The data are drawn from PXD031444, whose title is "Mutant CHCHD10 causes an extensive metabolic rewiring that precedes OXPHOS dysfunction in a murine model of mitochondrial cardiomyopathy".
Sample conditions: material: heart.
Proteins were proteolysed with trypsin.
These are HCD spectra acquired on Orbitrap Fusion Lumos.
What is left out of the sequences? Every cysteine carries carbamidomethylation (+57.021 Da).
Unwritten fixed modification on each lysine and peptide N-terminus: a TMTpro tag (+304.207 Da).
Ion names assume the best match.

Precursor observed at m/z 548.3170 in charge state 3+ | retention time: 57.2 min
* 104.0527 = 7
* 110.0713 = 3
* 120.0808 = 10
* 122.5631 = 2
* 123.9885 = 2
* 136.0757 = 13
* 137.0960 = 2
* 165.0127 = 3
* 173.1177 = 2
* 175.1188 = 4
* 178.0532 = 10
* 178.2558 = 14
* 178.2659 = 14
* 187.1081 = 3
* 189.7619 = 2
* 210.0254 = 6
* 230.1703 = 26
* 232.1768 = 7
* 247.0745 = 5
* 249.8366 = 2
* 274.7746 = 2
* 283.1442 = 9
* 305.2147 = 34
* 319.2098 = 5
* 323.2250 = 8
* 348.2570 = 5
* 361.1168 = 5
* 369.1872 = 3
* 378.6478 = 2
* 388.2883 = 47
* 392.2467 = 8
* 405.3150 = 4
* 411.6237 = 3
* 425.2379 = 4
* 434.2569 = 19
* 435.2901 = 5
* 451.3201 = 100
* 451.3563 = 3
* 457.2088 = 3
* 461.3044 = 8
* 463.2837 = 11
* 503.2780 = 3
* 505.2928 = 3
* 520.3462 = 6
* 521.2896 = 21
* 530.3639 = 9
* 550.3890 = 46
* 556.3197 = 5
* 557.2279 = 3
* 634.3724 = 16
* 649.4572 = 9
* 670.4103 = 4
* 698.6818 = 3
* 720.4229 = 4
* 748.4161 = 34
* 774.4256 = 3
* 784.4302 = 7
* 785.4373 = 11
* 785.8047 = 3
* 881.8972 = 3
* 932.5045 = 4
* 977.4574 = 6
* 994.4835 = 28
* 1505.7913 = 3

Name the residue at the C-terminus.
Lysine, symbol K.

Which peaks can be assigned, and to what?
451.3201 (y1 +K), 550.3890 (y2 +V), 649.4572 (y3 +V), 505.2928 (y6^2 +NMD), 434.2569 (b1 +E), 521.2896 (b2 +S), 634.3724 (b3 +L), 748.4161 (b4 +N), 994.4835 (b6 +MD), 503.2780 (b2-H2O), 977.4574 (b6-NH3), 720.4229 (a4), 247.0745 (internal-MD), 361.1168 (internal-NMD), 104.0527 (immonium M), 305.2147 (cleaved tag)

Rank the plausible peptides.
ESLNMDVVK
Reliability: very high